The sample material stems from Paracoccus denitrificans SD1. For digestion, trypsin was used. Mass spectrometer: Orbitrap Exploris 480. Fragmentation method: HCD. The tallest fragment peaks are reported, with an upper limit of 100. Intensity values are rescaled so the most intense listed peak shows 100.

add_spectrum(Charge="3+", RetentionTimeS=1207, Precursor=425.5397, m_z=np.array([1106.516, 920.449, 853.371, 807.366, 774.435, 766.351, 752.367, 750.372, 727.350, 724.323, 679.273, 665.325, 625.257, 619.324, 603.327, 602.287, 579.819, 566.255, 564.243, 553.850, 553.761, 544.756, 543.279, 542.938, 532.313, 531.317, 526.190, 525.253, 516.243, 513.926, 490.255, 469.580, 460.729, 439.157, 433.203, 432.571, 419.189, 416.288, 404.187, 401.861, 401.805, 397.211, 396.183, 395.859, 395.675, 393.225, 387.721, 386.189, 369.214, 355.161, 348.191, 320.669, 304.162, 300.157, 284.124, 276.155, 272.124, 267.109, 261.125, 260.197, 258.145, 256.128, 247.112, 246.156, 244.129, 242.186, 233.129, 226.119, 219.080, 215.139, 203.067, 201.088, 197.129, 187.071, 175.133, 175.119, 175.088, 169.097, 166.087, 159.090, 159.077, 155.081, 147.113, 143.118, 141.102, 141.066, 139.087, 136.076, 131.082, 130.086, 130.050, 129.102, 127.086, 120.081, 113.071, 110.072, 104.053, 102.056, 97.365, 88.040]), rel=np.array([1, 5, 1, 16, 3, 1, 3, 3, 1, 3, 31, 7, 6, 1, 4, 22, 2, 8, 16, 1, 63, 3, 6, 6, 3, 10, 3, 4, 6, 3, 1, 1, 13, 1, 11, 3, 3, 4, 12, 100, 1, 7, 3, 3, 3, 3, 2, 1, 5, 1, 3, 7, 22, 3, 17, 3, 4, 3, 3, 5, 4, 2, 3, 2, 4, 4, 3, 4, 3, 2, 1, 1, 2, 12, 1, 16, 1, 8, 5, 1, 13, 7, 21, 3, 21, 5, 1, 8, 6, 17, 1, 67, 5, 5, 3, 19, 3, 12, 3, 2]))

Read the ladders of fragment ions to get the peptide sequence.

The uncharged mass of the precursor at m/z 425.5397 (3+) is 1273.597 Da.

In the y series, reading runs from the C-terminus and begins at water plus a proton (19.018):
y1 175.119: +156.101 = R
y2 304.162: +129.043 = E
y3 433.203: +129.041 = E
y4 564.243: +131.040 = M
y5 679.273: +115.030 = D
y6 807.366: +128.093 = K
y7 920.449: +113.083 = L/I
y? 1106.516: +186.067 = a gap that may be W, or A + D, or E + G (this step gives no order)
Step from the last y ion to MH+: 168.09 = a gap that may be A + P (this step gives no order)

The b-ion series, read from the N-terminus, with a start of 1.007 (one proton):
b2 169.097: +168.090 = a gap that may be A + P (this step gives no order)
b3 226.119: +57.022 = G
b4 355.161: +129.042 = E

These singly charged ions give only part of the sequence: [gap 168.090]GELKDMEER. L stands for leucine or isoleucine, which have the same mass.

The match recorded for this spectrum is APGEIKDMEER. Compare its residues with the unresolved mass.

AP accounts for the 168.090 gap (calc. 168.090).
Its calculated mass is 1273.597 Da, and the precursor gives 1273.597.

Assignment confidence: 0.99
Identified fragments: y1 (175.119); y2 (304.162); y3 (433.203); y4 (564.243); y5 (679.273); y6 (807.366); y6++ (404.187); y7 (920.449); y7++ (460.729); y8++ (525.253); y9 (1106.516); y9++ (553.761); y10++ (602.287); y10+++ (401.861); b2 (169.097); b3 (226.119); b4 (355.161); y6-NH3++ (395.675); y8-H2O++ (516.243); y9-H2O++ (544.756); a2 (141.102); int(PGE) (284.124); int(GEI) (300.157); int(PGEI) (397.211); imm. D (88.040); imm. E (102.056); imm. M (104.053)